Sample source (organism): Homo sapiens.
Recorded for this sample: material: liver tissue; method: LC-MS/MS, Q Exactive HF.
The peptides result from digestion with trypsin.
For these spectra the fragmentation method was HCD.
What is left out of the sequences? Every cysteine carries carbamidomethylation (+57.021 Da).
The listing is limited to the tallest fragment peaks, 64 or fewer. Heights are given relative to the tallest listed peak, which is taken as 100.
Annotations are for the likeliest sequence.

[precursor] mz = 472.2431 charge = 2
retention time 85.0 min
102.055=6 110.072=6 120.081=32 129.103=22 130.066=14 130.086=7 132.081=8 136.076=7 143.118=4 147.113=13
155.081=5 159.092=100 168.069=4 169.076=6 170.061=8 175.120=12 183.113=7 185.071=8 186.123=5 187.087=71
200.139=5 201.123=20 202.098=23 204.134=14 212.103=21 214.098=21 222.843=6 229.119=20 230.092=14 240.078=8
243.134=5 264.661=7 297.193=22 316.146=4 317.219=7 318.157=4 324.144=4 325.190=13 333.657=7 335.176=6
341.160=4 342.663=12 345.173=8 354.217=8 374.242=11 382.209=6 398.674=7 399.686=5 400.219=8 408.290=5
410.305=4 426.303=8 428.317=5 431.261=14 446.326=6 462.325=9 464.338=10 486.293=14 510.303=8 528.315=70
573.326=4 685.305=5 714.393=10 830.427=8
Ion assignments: 147.113 (y1 +K), 204.134 (y2 +G), 317.219 (y3 +L), 374.242 (y4 +G), 431.261 (y5 +G), 528.315 (y6 +P), 264.661 (y6^2), 714.393 (y7 +W), 230.092 (b1 +[+43.0058]-W), 129.103 (y1-H2O), 130.086 (y1-NH3), 186.123 (y2-H2O), 202.098 (a1), 212.103 (int PGG), 341.160 (int WPG), 382.209 (int PGGLG), 159.092 (Imm-W)
Peptide call: [+43.0058]-WWPGGLGK, 0.99
Monoisotopic mass: 942.4712 Da
Explained intensity: 42%
Protein's organism: Homo sapiens
Order not fixed by the main ion series: none